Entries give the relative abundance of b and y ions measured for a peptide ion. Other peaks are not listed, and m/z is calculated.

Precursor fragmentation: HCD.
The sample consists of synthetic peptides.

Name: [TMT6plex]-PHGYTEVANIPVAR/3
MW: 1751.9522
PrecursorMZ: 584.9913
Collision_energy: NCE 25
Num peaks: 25
175.119 5 y1
221.642 8 y4++
261.155 5 b3++
342.687 13 b4++
345.224 3 y3
393.211 15 b5++
442.277 90 y4
457.732 100 b6++
464.282 5 b2
507.266 62 b7++
521.303 5 b3
535.304 5 y10++
542.785 46 b8++
555.361 13 y5
599.806 51 b9++
656.348 18 b10++
669.404 41 y6
684.367 10 b4
740.441 41 y7
785.414 3 b5
839.510 10 y8
914.457 13 b6
968.552 5 y9
1013.525 3 b7
1084.562 3 b8

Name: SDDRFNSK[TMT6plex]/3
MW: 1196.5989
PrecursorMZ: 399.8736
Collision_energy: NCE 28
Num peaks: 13
203.066 11 b2
232.158 1 y2++
237.601 2 b4++
376.276 44 y1
440.764 26 y5++
463.308 47 y2
474.194 10 b4
498.277 100 y6++
555.791 65 y7++
577.351 9 y3
621.263 7 b5
724.419 6 y4
735.306 5 b6

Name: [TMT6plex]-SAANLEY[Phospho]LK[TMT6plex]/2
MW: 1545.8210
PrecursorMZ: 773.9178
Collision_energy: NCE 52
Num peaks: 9
317.202 100 b1
376.276 40 y1
388.239 79 b2
459.276 54 b3
489.360 11 y2
573.319 64 b4
686.403 10 b5
732.389 1 y3
815.446 9 b6

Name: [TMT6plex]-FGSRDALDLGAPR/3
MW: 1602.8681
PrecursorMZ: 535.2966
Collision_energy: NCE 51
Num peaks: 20
175.119 71 y1
272.172 44 y2
339.200 8 b4++
343.209 8 y3
377.239 33 b1
396.714 38 b5++
400.230 38 y4
432.232 12 b6++
434.260 31 b2
488.774 12 b7++
513.314 100 y5
521.292 27 b3
546.288 65 b8++
628.341 23 y6
631.341 4 b10++
741.425 6 y7
792.420 6 b5
812.462 12 y8
927.489 6 y9
1091.568 6 b8

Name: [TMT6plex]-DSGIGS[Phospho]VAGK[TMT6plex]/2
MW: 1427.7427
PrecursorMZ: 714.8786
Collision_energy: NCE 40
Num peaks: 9
345.197 97 b1
376.276 100 y1
432.229 34 b2
433.297 65 y2
489.251 78 b3
504.334 60 y3
602.335 42 b4
603.403 23 y4
659.356 25 b5

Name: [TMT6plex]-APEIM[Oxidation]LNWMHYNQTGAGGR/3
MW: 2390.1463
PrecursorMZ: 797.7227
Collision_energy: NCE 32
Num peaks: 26
175.119 12 y1
232.140 6 y2
289.162 12 y3
301.207 53 b1
417.220 24 y5
518.268 29 y6
527.303 29 b3
530.750 94 y10++
596.270 18 y11++
640.387 47 b4
646.327 24 y7
734.868 29 b10++
746.331 12 y13++
760.370 88 y8
787.422 41 b5
802.873 12 y14++
816.399 12 b11++
900.506 12 b6
923.433 100 y9
1014.549 47 b7
1045.980 12 y18++
1060.492 94 y10
1191.532 24 y11
1200.628 6 b8
1331.669 18 b9
1377.612 12 y12

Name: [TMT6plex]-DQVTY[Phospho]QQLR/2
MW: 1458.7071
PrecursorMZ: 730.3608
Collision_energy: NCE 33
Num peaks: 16
175.119 83 y1
288.203 23 y2
345.197 100 b1
416.262 8 y3
473.256 43 b2
544.320 19 y4
572.324 46 b3
673.372 39 b4
787.350 10 y5
888.398 25 y6
916.401 18 b5
987.466 20 y7
1044.460 16 b6
1115.525 15 y8
1172.519 22 b7
1285.603 19 b8

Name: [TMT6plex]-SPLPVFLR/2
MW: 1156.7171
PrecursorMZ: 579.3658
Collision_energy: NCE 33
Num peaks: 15
175.119 79 y1
288.203 6 y2
316.200 4 y5++
317.202 100 b1
414.255 2 b2
435.271 4 y3
527.339 47 b3
534.340 2 y4
624.392 2 b4
631.393 17 y5
723.460 45 b5
744.477 2 y6
841.529 72 y7
870.529 31 b6
983.613 15 b7

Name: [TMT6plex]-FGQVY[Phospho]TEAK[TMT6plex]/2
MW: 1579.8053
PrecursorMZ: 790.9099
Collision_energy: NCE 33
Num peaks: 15
376.276 100 y1
377.239 67 b1
434.260 33 b2
447.313 58 y2
562.319 55 b3
576.355 24 y3
661.387 47 b4
677.403 28 y4
904.417 13 b5
920.433 34 y5
1005.464 6 b6
1019.501 33 y6
1134.507 38 b7
1204.581 46 y8
1205.544 38 b8

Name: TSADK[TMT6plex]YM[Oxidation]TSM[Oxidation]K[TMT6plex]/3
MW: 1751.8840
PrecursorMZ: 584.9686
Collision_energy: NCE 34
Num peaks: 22
189.087 31 b2
262.159 3 y2++
305.675 17 y3++
356.199 12 y4++
366.708 14 b5++
375.151 12 b4
376.276 57 y1
429.717 12 y5++
448.240 18 b6++
511.248 14 y6++
521.757 14 b7++
523.311 45 y2
572.281 6 b8++
610.343 77 y3
689.877 18 y7++
711.391 100 y4
732.409 40 b5
747.391 14 y8++
782.909 22 y9++
858.426 22 y5
895.472 31 b6
1042.508 6 b7

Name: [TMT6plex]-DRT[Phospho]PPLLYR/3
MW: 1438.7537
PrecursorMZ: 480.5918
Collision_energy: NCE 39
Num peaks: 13
175.119 70 y1
251.153 53 b2++
331.205 16 y5++
338.182 13 y2
341.660 36 b3++
345.197 32 b1
379.732 18 y6++
451.266 26 y3
495.255 4 b6++
501.298 4 b2
564.350 29 y4
661.403 71 y5
758.456 100 y6

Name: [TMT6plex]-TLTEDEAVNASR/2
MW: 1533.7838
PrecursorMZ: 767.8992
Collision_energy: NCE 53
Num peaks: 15
175.119 92 y1
262.151 17 y2
331.218 100 b1
333.188 14 y3
431.207 4 y8++
444.302 38 b2
447.231 6 y4
545.350 18 b3
617.337 6 y6
674.392 14 b4
746.379 8 y7
789.419 53 b5
861.406 2 y8
918.462 15 b6
989.499 3 b7

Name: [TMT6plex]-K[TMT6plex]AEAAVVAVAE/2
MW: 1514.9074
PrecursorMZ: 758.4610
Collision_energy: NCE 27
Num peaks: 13
148.060 2 y1
219.098 6 y2
318.166 2 y3
465.295 9 b5++
514.829 26 b6++
564.363 45 b7++
599.882 100 b8++
649.416 40 b9++
684.934 14 b10++
929.582 2 b5
1028.651 4 b6
1127.719 3 b7
1198.756 4 b8